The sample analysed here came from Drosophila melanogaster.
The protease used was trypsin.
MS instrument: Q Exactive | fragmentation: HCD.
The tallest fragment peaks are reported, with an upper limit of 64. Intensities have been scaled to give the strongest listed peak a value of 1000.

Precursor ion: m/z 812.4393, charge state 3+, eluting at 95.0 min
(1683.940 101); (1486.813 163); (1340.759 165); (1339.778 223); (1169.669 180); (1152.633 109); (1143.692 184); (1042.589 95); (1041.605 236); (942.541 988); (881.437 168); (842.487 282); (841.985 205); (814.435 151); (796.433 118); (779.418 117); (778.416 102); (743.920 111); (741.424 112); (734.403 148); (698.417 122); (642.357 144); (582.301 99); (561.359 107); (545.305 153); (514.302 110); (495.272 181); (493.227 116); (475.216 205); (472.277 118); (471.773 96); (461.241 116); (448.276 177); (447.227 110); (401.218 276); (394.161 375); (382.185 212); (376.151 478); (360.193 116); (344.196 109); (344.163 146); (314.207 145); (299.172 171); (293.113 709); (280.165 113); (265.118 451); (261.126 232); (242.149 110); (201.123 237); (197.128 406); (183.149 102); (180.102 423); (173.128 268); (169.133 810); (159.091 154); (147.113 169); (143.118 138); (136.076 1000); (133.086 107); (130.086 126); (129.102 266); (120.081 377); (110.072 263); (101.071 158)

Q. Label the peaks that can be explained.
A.
147.113 y1
448.276 y4
561.359 y5
698.417 y6
942.541 y8
471.773 y8(2+)
1041.605 y9
1169.669 y10
1339.778 y12
743.920 y13(2+)
841.985 y15(2+)
293.113 b2
394.161 b3
493.227 b4
129.102 y1-18
130.086 y1-17
1152.633 y10-17
376.151 b3-18
475.216 b4-18
265.118 a2
169.133 PV-28 internal
173.128 TV-28 internal
197.128 PV internal
201.123 TV internal
242.149 IQ internal
261.126 IM[+15.9949] internal
299.172 GIQ internal
314.207 TVI internal
344.163 M[+15.9949]PV internal
344.196 PVF internal
360.193 VIM[+15.9949] internal
382.185 PFH internal
401.218 PVFG internal
461.241 TVIM[+15.9949] internal
495.272 PFHI internal
514.302 PVFGI internal
582.301 PFHIS internal
642.357 PVFGIQ internal
101.071 immonium Q
110.072 immonium H
120.081 immonium F
136.076 immonium Y
842.487 y15(2+) iso1

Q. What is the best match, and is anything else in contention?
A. YETVIM[+15.9949]PVFGIQVPFHISTIK
Assignment confidence: 0.99

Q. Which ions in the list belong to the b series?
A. b2, b3 and b4.

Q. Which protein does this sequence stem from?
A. FACT complex subunit spt16 (dre4, Q8IRG6), residues 541 to 561.

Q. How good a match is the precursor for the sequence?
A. The theoretical m/z is 812.4396, which gives an error of -0.4 ppm.

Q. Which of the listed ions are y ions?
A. y1, y4, y5, y6, y8, y9, y10, y12, y13 and y15.